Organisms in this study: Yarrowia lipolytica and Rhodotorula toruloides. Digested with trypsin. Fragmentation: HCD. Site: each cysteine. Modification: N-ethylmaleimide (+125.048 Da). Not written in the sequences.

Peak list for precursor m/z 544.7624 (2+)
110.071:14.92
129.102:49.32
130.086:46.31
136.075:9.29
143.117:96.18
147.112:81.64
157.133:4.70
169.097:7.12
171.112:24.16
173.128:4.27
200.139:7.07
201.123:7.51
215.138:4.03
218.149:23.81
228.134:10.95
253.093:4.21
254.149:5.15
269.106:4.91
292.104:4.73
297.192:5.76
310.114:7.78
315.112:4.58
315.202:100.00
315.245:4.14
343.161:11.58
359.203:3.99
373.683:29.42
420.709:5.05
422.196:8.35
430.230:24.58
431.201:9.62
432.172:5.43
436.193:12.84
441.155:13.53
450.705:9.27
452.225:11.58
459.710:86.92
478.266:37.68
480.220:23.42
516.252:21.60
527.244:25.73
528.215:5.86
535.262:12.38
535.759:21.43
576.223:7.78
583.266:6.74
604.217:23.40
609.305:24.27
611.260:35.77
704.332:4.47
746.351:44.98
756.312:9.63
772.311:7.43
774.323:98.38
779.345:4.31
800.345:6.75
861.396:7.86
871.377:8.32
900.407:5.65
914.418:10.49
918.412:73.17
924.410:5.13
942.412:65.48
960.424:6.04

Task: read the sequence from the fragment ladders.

Given a precursor m/z of 544.7624 and a charge of 2+, the neutral mass equals 1087.510 Da.

Stepping through the y ions from the C-terminus, beginning from water plus a proton (19.018):
y1 147.112: +128.094 = K
y2 218.149: +71.037 = A
y3 315.202: +97.053 = P
y4 478.266: +163.064 = Y
y5 609.305: +131.039 = M
y7 861.396: +252.091 = possibly D + H (order not shown)
y8 918.412: +57.016 = G
Last y ion to whole peptide (MH+): 170.11 = possibly A + V, or G + L/I (order not shown)

b series, N-terminal residue first, counted from a proton (1.007):
b2 171.112: +170.105 = possibly A + V, or G + L/I (order not shown)
b3 228.134: +57.022 = G
b4 343.161: +115.027 = D
b5 480.220: +137.059 = H
b6 611.260: +131.040 = M
b7 774.323: +163.063 = Y
b8 871.377: +97.054 = P
b9 942.412: +71.035 = A
The whole peptide (MH+ - H2O) lies 128.09 above the last b ion, matching K

Combined: [170.105]GDHMYPAK. These steps give only the mass of each gap.

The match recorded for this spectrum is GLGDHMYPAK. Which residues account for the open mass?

GL accounts for the 170.105 gap (calc. 170.106).
The peptide's calculated mass is 1087.512 Da.

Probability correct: 99%
Labelled peaks: 147.112 [y1], 218.149 [y2], 315.202 [y3], 478.266 [y4], 609.305 [y5], 373.683 [y6++], 861.396 [y7], 431.201 [y7++], 918.412 [y8], 459.710 [y8++], 516.252 [y9++], 171.112 [b2], 228.134 [b3], 343.161 [b4], 480.220 [b5], 611.260 [b6], 774.323 [b7], 871.377 [b8], 436.193 [b8++], 942.412 [b9], 129.102 [y1-H2O], 130.086 [y1-NH3], 201.123 [y2-NH3], 297.192 [y3-H2O], 422.196 [y7-H2O++], 900.407 [y8-H2O], 450.705 [y8-H2O++], 756.312 [b7-H2O], 924.410 [b9-H2O], 143.117 [a2], 200.139 [a3], 452.225 [a5], 583.266 [a6], 914.418 [a9], 535.759 [precursor-H2O++], 169.097 [int PA], 253.093 [int DH], 269.106 [int HM], 310.114 [int GDH], 432.172 [int HMY], 441.155 [int GDHM], 110.071 [imm. H], 136.075 [imm. Y]